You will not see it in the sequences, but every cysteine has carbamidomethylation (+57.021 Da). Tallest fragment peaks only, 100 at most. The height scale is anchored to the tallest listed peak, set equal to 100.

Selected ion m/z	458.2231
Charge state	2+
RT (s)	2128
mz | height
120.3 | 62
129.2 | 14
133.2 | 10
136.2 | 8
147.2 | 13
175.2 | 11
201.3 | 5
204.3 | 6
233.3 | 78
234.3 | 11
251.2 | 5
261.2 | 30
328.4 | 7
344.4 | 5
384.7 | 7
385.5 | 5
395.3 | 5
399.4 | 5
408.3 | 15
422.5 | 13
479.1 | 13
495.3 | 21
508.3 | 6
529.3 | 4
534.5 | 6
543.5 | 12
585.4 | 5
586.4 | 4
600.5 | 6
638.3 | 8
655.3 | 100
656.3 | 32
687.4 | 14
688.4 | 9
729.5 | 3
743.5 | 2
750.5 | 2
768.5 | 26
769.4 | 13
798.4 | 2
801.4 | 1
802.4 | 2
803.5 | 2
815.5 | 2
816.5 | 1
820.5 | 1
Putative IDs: {"FLCSFGGK": "confident"}
Mods: only the fixed ones; Chemical formula: C42H62N10O11S; Precursor error: -0.4 ppm; Neutral mass: 914.432 Da; Residues the ladder does not order: F5-G6
Peak annotations:
y1-H2O+ 129.2
y1+ 147.2
y2+ 204.3
a2+ 233.3
y3+ or b2+ 261.2
y7++ 384.7
y4+ 408.3
y5+ 495.3
b4+ 508.3
y6+ 655.3
y6+ 13C 656.3
y7-H2O+ 750.5
y7+ 768.5
b7+ 769.4

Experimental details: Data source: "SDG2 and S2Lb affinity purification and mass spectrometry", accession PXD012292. In terms of species, the sample is from Arabidopsis thaliana. Conditions of this sample: material: seedlings; time: 10 days old. The peptides result from digestion with trypsin. The measurements were made on Orbitrap Fusion. Expect fragment mass errors of up to 0.5 m/z.